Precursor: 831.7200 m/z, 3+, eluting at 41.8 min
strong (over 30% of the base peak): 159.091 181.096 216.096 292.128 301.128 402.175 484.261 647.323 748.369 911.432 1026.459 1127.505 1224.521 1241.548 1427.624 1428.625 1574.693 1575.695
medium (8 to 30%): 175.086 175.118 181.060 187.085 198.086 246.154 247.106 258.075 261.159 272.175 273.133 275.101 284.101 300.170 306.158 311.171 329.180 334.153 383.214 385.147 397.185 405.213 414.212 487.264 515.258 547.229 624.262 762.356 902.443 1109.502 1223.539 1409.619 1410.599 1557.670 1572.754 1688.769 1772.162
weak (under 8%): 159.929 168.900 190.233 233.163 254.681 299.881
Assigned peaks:
* 159.09 = Imm-W
* 175.12 = y1
* 198.09 = int TN-H2O
* 216.10 = int TN
* 233.16 = int LF-CO
* 246.15 = y2
* 261.16 = int LF
* 272.18 = int WL-CO
* 273.13 = int NW-CO
* 275.10 = b2-NH3
* 292.13 = b2
* 300.17 = int WL
* 301.13 = int NW
* 306.16 = int FW-CO
* 311.17 = int LTN-H2O
* 329.18 = int LTN
* 334.15 = int FW
* 383.21 = y3
* 402.18 = int TNW
* 405.21 = b3
* 414.21 = int NWL
* 484.26 = y4
* 515.26 = int LTNW
* 647.32 = y5
* 748.37 = y6
* 902.44 = b7-NH3
* 911.43 = y7
* 1026.46 = y8
* 1109.50 = y9-H2O
* 1127.51 = y9
* 1223.54 = y10-H2O
* 1224.52 = y10-NH3
* 1241.55 = y10
* 1409.62 = y11-H2O
* 1410.60 = y11-NH3
* 1427.62 = y11
* 1428.63 = y11+i
* 1557.67 = y12-NH3
* 1574.69 = y12
* 1575.70 = y12+i
Sequence: YQLTNWLFWNTDYTYTHAR
Probability correct: 0.99
Molecular formula: C118H157N29O32
Theoretical neutral mass: 2492.1549 Da
Explained intensity: 81%
Protein: TonB-dependent receptor (Fjoh_3901, A5FD15)
Location: 593-611
Measured neutral mass: 2492.138 Da
Order taken from the database: Y1-Q2, T4-L7

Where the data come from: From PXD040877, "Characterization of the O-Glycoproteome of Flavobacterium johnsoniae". Sample species: Flavobacterium johnsoniae UW101. Sample conditions: strain: UW101; material: soluble fraction; extract: SDS-PAGE gel bands, trypsin digest. The proteins underwent trypsin digestion. Instrument of acquisition: Orbitrap Fusion Lumos.